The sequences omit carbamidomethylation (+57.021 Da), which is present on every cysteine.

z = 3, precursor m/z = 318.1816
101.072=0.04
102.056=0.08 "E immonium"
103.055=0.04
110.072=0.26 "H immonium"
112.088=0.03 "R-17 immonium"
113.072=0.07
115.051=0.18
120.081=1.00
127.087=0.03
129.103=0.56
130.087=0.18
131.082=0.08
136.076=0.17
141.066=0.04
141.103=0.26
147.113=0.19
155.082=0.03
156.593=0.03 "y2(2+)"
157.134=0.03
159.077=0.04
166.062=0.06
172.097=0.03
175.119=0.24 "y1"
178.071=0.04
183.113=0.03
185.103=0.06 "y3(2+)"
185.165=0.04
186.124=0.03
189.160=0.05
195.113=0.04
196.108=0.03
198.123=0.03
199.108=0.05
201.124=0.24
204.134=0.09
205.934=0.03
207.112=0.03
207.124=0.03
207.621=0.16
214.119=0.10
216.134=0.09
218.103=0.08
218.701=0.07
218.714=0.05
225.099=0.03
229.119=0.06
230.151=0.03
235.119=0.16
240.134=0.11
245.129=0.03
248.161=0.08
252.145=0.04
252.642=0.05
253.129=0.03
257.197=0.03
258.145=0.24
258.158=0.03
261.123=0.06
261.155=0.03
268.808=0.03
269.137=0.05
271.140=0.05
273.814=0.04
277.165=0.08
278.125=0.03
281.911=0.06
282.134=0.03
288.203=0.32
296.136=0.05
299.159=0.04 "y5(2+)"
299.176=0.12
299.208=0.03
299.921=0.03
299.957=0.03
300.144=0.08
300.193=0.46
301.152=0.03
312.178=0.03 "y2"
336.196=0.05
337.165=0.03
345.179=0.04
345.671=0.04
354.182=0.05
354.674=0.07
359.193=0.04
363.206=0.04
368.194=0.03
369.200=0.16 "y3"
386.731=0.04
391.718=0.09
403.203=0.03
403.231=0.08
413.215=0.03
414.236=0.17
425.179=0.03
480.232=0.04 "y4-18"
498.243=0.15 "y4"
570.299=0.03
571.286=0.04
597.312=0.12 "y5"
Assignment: LK(gg)VEGHR (prob. 90%)
Elemental formula: C40H69N15O12
Theoretical neutral mass: 951.5250 Da
Protein: Aminoacylase-1 (ACY1, Q03154)
Location: 128-134

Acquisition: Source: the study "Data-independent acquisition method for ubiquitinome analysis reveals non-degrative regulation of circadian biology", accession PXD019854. The material is from Homo sapiens. Sample details: strain: U2OS; material: cells; treatment: MG132 (proteasome inhibitor); dose: 10 µM; time: 4 h; medium: DMEM with 10% fetal bovine serum; extract: diGly (K-ε-GG) antibody enrichment; fraction: pool P1. Digest: trypsin. Fragmentation by HCD; spectra measured on Q Exactive.